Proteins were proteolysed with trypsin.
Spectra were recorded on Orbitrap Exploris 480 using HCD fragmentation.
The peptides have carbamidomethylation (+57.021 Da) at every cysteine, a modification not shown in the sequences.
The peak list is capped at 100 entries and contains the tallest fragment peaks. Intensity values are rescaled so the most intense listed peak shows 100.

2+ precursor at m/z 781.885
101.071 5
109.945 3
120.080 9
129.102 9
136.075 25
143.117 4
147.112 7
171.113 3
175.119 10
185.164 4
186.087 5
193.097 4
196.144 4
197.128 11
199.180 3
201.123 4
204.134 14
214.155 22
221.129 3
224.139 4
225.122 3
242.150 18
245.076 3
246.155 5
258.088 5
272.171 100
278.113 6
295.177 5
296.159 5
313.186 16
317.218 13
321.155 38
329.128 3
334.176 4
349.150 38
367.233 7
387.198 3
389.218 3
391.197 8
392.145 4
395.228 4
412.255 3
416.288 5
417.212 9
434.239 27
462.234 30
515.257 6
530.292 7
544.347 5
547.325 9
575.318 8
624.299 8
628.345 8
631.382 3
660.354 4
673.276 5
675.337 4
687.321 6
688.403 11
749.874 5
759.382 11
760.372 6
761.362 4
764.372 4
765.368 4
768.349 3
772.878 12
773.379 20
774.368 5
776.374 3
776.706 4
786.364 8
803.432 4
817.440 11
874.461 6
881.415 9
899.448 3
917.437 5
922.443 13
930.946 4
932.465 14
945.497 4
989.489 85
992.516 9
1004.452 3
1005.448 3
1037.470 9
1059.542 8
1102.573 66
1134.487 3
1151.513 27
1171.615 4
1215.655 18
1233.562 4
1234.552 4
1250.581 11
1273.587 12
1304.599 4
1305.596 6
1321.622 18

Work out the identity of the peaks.
  175.12 y1 +R
  272.17 y2 +P
  387.20 y3 +D
  515.26 y4 +Q
  628.35 y5 +I
  759.38 y6 +M
  922.44 y7 +Y
  1037.47 y8 +D
  1151.51 y9 +N
  1250.58 y10 +V
  1321.62 y11 +A
  242.15 b2 +QL
  313.19 b3 +A
  412.26 b4 +V
  1134.49 y9-NH3
  1233.56 y10-NH3
  1304.60 y11-NH3
  224.14 b2-H2O
  225.12 b2-NH3
  295.18 b3-H2O
  296.16 b3-NH3
  395.23 b4-NH3
  624.30 b6-NH3
  1273.59 b11-H2O
  101.07 a1
  214.16 a2
  772.88 parent-H2O++
  136.08 imm(Y)
  773.38 parent-H2O++ isotope
  1305.60 y11-NH3 isotope

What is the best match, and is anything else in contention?
QLAVNDYMIQDPR (99%)
Another precursor seems to contribute: AGGYILGDEGSGAVLGK (2+), giving y1 147.11, b3 186.09, y2 204.13, y3 317.22, b4 349.15, y4 416.29, b5 462.23, y6 544.35, b6 575.32, y8 688.40, y9 817.44, y10 932.47, y11 989.49, y12 1102.57, y13 1215.66